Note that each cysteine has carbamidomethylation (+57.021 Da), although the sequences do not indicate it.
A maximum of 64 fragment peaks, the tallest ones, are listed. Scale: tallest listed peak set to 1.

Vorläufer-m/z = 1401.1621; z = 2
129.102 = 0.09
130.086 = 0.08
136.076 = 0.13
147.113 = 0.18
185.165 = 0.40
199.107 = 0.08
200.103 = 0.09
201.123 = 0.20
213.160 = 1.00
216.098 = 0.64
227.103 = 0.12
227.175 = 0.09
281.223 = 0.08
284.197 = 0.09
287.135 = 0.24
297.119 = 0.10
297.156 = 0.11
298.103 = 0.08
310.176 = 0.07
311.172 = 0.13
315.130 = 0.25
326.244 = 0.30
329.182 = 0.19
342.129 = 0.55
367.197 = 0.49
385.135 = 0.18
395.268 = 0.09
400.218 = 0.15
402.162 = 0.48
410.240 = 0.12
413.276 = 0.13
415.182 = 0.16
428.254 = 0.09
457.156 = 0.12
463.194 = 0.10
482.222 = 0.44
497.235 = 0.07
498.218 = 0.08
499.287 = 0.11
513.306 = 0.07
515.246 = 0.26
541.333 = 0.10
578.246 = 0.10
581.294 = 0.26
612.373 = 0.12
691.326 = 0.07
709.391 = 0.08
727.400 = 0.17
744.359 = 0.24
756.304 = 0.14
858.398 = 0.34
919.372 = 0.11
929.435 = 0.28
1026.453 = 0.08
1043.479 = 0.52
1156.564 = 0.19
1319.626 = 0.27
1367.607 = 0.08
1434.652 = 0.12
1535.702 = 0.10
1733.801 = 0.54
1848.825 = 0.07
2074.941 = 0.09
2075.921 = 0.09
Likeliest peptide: VLLSQADPEDPTTDYINANYVDGYK
Estimated probability: 99%
Mods: none
Calculated mass: 2800.3079 Da
Error: +0.6 ppm
Share of listed intensity explained: 85%
Bond coverage: 21 of 24
Order not shown by the fragments: V1-L2, P8-E9, P11-T12
Peaks accounted for: y1 147.113 | y2 310.176 | y3 367.197 | y4 482.222 | y5 581.294 | y6 744.359 | y7 858.398 | y8 929.435 | y9 1043.479 | y10 1156.564 | y11 1319.626 | y12 1434.652 | y13 1535.702 | y15 1733.801 | y16 1848.825 | y18 2074.941 | b2 213.160 | b3 326.244 | b4 413.276 | b5 541.333 | b6 612.373 | b7 727.400 | y1-H2O 129.102 | y1-NH3 130.086 | y9-NH3 1026.453 | b4-H2O 395.268 | b7-H2O 709.391 | a2 185.165 | PT internal 199.107 | QA internal 200.103 | LS internal 201.123 | SQ internal 216.098 | PE internal 227.103 | LL internal 227.175 | SQA internal 287.135 | LSQ-H2O internal 311.172 | QAD internal 315.130 | LSQ internal 329.182 | DPE internal 342.129 | LSQA internal 400.218 | SQAD internal 402.162 | DPTT internal 415.182 | DPED internal 457.156 | NANY internal 463.194 | PTTDY internal 578.246 | PTTDYI internal 691.326 | Y immonium 136.076

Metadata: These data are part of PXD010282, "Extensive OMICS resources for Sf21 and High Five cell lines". The study's record names Spodoptera frugiperda and Trichoplusia ni. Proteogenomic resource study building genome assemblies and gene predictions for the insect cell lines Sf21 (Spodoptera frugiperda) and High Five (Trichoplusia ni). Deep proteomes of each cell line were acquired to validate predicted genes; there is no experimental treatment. The proteins underwent trypsin digestion. Note that fragments of known charge are reported as if singly charged.